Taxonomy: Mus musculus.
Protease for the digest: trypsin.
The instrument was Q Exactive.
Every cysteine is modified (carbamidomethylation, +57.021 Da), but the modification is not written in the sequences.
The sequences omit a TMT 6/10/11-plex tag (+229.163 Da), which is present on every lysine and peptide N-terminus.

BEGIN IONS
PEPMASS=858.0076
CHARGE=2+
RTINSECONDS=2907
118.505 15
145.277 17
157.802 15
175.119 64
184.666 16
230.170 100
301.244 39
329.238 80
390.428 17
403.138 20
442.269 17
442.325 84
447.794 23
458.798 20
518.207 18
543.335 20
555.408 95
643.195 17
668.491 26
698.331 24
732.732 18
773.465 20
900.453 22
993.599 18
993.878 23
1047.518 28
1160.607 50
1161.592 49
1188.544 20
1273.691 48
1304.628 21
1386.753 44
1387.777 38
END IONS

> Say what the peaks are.
| m/z | ion |
|---|---|
| 230.170 | cleaved tag |
| 555.408 | b3+ |
| 442.325 | b2+ |
| 329.238 | b1+ |
| 175.119 | y1+ |
| 1160.607 | y10+ |
| 1273.691 | y11+ |
| 301.244 | a1+ |
| 1047.518 | y9+ |
| 668.491 | b4+ |
| 900.453 | y8+ |

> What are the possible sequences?
1) VLIIFNAPSLQDR, 0.99

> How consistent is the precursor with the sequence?
The theoretical m/z is 858.0063, which gives an error of +1.5 ppm.

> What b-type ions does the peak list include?
b1, b2, b3 and b4.

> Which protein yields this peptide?
IQ motif and SEC7 domain-containing protein 2 (Iqsec2, Q5DU25), residues 1047 to 1059.